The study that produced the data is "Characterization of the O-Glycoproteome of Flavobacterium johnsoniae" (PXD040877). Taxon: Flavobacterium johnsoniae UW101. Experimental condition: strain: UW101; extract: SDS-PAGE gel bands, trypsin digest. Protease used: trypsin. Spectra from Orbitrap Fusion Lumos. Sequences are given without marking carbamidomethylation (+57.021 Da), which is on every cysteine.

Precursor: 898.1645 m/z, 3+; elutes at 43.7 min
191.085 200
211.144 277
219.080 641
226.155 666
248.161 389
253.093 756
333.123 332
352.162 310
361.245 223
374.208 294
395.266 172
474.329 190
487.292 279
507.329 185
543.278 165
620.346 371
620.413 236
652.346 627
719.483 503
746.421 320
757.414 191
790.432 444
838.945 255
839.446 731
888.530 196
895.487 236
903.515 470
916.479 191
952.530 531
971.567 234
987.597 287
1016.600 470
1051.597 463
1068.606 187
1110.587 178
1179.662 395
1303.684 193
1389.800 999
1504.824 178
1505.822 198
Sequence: M[+15.9949]ANPKPLAIVHDPLYIISNDLLTK
Reliability: 99%
Formula: C123H202N30O35S; Precursor error: +1.7 ppm; Explained intensity: 85%; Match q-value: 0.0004; Neutral mass: 2691.472 Da; Termini: one end was not made by the enzyme; Stretches of unproven order: M1-A2, P4-A8, P13-L14, S18-D20, T23-K24
Annotated peaks:
191.085,a2
211.144,int. PL
219.080,b2
226.155,int. PK
248.161,y2
253.093,int. HD
333.123,b3
352.162,int. VHD
361.245,y3
374.208,int. PLY
395.266,int. PLAI
474.329,y4
487.292,int. PLYI
507.329,int. PKPLA
620.413,int. PKPLAI
652.346,b12++
757.414,b14++
790.432,y7
838.945,b15++
839.446,b8
888.530,b9-CH4SO
895.487,b16++
903.515,y8
952.530,b9
987.597,b10-CH4SO
1016.600,y9
1051.597,b10
1179.662,y10
1303.684,b12
1389.800,y12
1504.824,y13
1505.822,y13 M+1